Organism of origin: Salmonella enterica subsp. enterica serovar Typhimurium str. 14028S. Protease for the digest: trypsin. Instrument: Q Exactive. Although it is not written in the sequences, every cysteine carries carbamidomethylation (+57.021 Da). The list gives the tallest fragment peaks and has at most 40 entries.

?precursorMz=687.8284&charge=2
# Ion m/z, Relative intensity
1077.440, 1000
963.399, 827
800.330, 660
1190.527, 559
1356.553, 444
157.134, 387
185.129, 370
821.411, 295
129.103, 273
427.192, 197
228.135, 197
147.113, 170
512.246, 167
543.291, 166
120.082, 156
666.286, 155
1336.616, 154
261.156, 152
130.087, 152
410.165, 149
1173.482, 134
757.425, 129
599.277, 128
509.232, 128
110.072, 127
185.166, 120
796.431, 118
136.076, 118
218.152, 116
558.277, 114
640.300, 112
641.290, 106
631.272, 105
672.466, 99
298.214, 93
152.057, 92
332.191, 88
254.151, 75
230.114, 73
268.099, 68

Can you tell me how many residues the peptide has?
It has 11 residues.

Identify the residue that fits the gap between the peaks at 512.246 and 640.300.
The spacing of 128.054 matches glutamine (Q), whose residue mass is 128.059.

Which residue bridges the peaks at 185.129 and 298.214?
The two peaks differ by 113.085; this matches leucine or isoleucine (L/I), residue mass 113.084.

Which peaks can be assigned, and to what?
| m/z | ion |
|---|---|
| 1077.440 | y8 |
| 963.399 | y7 |
| 800.330 | y6 |
| 1190.527 | y9 |
| 157.134 | a2 |
| 185.129 | b2 |
| 228.135 | int(LN) |
| 512.246 | y4 |
| 136.076 | Y immonium |
| 640.300 | y5 |
| 298.214 | b3 |

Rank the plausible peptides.
1) ALLNYCQYSSR: 99%

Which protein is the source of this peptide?
Dehydrogenase (ygjR, A0A0F6B708, Salmonella typhimurium), residues 145 to 155; the same sequence is also encoded elsewhere (other genes: 16).